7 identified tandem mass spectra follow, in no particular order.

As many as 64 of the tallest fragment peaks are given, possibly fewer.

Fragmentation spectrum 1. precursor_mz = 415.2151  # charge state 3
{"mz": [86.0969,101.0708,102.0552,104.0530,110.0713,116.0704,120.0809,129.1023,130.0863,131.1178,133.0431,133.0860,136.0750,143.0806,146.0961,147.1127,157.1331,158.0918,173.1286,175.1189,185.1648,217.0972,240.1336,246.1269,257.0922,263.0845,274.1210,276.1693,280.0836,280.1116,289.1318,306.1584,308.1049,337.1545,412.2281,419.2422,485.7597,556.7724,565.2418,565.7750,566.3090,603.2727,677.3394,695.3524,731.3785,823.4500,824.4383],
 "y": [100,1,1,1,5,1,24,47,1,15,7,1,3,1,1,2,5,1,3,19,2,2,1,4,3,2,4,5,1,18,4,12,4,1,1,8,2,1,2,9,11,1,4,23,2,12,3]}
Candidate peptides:
1. LC(+57.02)FKEFIMR (0.99)
Modified residues: carbamidomethylation on C2; Share of listed intensity explained: 72%; Source protein: Dedicator of cytokinesis protein 8 (DOCK8, Q8NF50); Order not shown by the fragments: none
Assigned peaks:
ion	m/z
y1	175.12
y2	306.16
y3	419.24
y4	566.31
y5	695.35
y6	823.45
y6^2+	412.23
y7^2+	485.76
y8^2+	565.78
b2	274.12
y1-NH3	158.09
y2-NH3	289.13
y5-H2O	677.34
y8-H2O^2+	556.77
a2	246.13
int FK	276.17
int C(+57.02)F-CO	280.11
int C(+57.02)F	308.10
int C(+57.02)FKE	565.24
L/I immonium	86.10
E immonium	102.06
M immonium	104.05
F immonium	120.08
C(cam) immonium	133.04

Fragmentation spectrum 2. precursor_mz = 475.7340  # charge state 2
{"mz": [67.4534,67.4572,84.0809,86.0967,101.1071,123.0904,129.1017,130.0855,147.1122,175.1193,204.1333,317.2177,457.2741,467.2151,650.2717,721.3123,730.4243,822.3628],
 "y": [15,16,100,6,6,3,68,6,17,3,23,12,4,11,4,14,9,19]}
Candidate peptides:
1. KTAEMNEK (0.99)
Modified residues: none; Share of listed intensity explained: 73%; Source protein: SWI/SNF-related matrix-associated actin-dependent regulator of chromatin subfamily A member 5 (SMARCA5, O60264); Order not shown by the fragments: E4-E7
Assigned peaks:
ion	m/z
y1	147.11
y5	650.27
y6	721.31
y7	822.36
y1-H2O	129.10
y1-NH3	130.09
a1	101.11
parent-NH3^2+	467.22
K-NH3 immonium	84.08

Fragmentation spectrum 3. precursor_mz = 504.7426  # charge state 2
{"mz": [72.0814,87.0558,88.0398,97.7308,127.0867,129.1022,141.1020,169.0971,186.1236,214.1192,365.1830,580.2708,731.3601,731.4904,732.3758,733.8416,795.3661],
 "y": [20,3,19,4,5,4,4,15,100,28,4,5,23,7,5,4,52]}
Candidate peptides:
1. NVSQSQM(+15.99)AK (0.90)
Modified residues: oxidation on M7; Share of listed intensity explained: 72%; Source protein: Signal recognition particle subunit SRP54 (SRP54, P61011); Order not shown by the fragments: N1-V2, S3-Q4, S5-Q6, M7-K9
Assigned peaks:
ion	m/z
y3	365.18
y5	580.27
y7	795.37
b2	214.12
y1-H2O	129.10
a1	87.06
a2	186.12
V immonium	72.08

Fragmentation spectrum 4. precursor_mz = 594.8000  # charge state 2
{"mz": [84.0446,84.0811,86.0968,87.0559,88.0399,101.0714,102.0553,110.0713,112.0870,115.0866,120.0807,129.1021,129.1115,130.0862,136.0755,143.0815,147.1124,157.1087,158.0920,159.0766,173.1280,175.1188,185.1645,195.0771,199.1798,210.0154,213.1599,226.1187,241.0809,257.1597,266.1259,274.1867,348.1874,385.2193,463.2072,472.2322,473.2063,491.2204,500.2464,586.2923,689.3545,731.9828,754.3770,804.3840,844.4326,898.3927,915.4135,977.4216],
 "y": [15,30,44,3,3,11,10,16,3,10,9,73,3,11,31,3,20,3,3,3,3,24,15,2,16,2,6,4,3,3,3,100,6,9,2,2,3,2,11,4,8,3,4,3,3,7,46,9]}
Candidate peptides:
1. RLDDVSNDVR (0.90)
Modified residues: none; Share of listed intensity explained: 45%; Source protein: Dynein axonemal assembly factor 5 (DNAAF5, Q86Y56); Order not shown by the fragments: R1-D3, V5-D8
Assigned peaks:
ion	m/z
y1	175.12
y2	274.19
y6	689.35
y7	804.38
b3	385.22
b4	500.25
b8	915.41
y1-H2O	157.11
y1-NH3	158.09
y2-NH3	257.16
b8-NH3	898.39
a1	129.11
parent-NH3^2+	586.29
L/I immonium	86.10
N immonium	87.06
D immonium	88.04
R-NH3 immonium	112.09

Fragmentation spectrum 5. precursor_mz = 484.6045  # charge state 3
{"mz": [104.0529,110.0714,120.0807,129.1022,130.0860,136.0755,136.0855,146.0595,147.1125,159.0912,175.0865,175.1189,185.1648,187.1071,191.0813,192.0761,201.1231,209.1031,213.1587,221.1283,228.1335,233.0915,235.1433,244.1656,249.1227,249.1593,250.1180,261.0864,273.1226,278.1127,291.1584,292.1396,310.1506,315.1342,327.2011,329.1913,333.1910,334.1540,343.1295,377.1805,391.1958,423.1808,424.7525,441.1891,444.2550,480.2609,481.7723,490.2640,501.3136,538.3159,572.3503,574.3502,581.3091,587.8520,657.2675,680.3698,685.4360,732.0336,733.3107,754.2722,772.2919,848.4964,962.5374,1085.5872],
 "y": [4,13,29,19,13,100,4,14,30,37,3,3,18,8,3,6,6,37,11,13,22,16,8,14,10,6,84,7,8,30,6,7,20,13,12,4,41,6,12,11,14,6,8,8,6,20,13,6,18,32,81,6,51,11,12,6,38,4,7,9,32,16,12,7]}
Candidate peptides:
1. NYVLNYLATRPK (0.99)
Modified residues: none; Share of listed intensity explained: 55%; Source protein: Exportin-7 (XPO7, Q9UIA9); Order not shown by the fragments: N1-Y2, T9-R10
Assigned peaks:
ion	m/z
y1	147.11
y2	244.17
y4	501.31
y5	572.35
y6	685.44
y7	848.50
y7^2+	424.75
y8	962.54
y8^2+	481.77
y9^2+	538.32
y10^2+	587.85
b2	278.11
b3	377.18
b4	490.26
y1-H2O	129.10
y1-NH3	130.09
b2-NH3	261.09
a2	250.12
int VL-CO	185.16
int VL	213.16
int LN	228.13
int VLN	327.20
int ATR	329.19
int LNY	391.20
Y immonium	136.08

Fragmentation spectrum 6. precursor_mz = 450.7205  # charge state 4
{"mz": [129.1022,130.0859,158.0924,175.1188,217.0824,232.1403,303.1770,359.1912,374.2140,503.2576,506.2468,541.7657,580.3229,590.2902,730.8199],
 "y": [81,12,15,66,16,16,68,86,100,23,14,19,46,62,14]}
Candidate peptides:
1. KEKEHASGSGAQSEAAGR (0.90)
Modified residues: none; Share of listed intensity explained: 63%; Source protein: Nuclear mitotic apparatus protein 1 (NUMA1, Q14980); Order not shown by the fragments: K1-G10
Assigned peaks:
ion	m/z
y1	175.12
y2	232.14
y3	303.18
y4	374.21
y5	503.26
y6	590.29
b10^2+	506.25
b11^2+	541.77
y1-NH3	158.09
int SE	217.08

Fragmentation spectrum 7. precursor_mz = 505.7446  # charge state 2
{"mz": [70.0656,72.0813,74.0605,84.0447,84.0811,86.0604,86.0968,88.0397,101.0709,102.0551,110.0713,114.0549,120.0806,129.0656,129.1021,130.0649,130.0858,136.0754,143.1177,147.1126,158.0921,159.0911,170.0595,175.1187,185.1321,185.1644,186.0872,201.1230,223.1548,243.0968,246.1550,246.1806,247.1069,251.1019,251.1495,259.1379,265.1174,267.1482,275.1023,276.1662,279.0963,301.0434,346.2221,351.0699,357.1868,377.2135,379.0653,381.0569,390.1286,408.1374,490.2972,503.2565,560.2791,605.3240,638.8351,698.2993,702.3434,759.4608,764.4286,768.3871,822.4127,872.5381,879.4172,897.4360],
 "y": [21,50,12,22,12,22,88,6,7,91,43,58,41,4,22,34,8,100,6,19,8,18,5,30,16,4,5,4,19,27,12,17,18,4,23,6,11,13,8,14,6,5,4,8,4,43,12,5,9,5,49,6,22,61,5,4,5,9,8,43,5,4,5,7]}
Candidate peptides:
1. (+42.01)-AEYDLTTR (0.99)
Modified residues: acetylation on the N-terminus; Share of listed intensity explained: 57%; Source protein: Eukaryotic translation initiation factor 3 subunit E (EIF3E, P60228); Order not shown by the fragments: none
Assigned peaks:
ion	m/z
y1	175.12
y2	276.17
y3	377.21
y4	490.30
y5	605.32
y6	768.39
y7	897.44
b1	114.05
b2	243.10
y1-NH3	158.09
y2-NH3	259.14
y7-H2O	879.42
a1	86.06
int YD-CO	251.10
int YD	279.10
int EYD-H2O	390.13
int EYD	408.14
T immonium	74.06
E-H2O immonium	84.04
L/I immonium	86.10
D immonium	88.04
E immonium	102.06
Y immonium	136.08

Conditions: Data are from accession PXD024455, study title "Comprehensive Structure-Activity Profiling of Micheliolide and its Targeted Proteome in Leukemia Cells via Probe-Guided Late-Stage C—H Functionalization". This one is from Homo sapiens. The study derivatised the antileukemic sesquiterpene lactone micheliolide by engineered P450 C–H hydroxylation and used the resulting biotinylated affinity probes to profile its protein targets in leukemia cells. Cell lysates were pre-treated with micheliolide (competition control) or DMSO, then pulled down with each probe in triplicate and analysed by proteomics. Digestion protease: trypsin. Instrument used: Q Exactive Plus. Fragmentation used: HCD.